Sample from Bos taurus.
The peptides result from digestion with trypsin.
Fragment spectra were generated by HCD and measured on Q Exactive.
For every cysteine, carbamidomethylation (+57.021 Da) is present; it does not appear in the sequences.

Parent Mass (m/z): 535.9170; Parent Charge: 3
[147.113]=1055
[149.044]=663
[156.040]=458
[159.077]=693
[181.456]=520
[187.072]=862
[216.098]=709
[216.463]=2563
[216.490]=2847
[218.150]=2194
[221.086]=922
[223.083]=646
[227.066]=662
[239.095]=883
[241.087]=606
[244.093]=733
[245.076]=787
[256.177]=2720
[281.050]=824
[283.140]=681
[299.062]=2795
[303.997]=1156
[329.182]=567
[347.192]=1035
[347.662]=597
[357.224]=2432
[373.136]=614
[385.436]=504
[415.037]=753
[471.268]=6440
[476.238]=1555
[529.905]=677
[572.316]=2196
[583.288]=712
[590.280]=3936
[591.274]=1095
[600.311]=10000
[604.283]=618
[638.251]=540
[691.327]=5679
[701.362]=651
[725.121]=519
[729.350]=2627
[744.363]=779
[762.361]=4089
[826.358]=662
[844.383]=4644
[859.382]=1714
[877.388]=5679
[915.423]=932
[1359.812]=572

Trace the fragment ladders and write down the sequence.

For the precursor at m/z 535.9170 in charge state 3+, the neutral mass is 1604.729 Da.

y ladder as read from the C-terminus, with water plus a proton (19.018) as the base:
y1 147.113: +128.095 = K
y2 218.150: +71.037 = A
y3 347.192: +129.042 = E
y4 476.238: +129.046 = E
y5 590.280: +114.042 = N
y6 691.327: +101.047 = T
y7 762.361: +71.034 = A
y8 877.388: +115.027 = D
Spacing between the final y ion and MH+: 728.35 = unidentified residues

b series (read from the N-terminus; start 1.007, a proton):
b2 256.177: +255.170 = perhaps R + V (order unknown)
b3 357.224: +101.047 = T
b4 471.268: +114.044 = N
b5 600.311: +129.043 = E
b6 729.350: +129.039 = E
b7 844.383: +115.033 = D
b8 915.423: +71.040 = A

Reading, N- to C-terminus: <gap 255.170>TNEEDATNEEAK (unresolved stretches are given as masses).

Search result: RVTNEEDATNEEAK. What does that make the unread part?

RV weighs 255.170, for the gap of 255.170.
The peptide's calculated mass is 1604.728 Da.

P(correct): 99%
Identified fragments: 147.113 [y1], 159.077 [int DA-CO], 187.072 [int DA], 216.098 [int TN], 218.150 [y2], 227.066 [int ED-H2O], 244.093 [int NE], 245.076 [int ED], 256.177 [b2], 329.182 [y3-H2O], 347.192 [y3], 357.224 [b3], 373.136 [int NEE], 471.268 [b4], 476.238 [y4], 529.905 [precursor-H2O^3], 572.316 [a5], 583.288 [b5-NH3], 590.280 [y5], 600.311 [b5], 691.327 [y6], 701.362 [a6], 729.350 [b6], 744.363 [y7-H2O], 762.361 [y7], 826.358 [b7-H2O], 844.383 [b7], 859.382 [y8-H2O], 877.388 [y8], 915.423 [b8]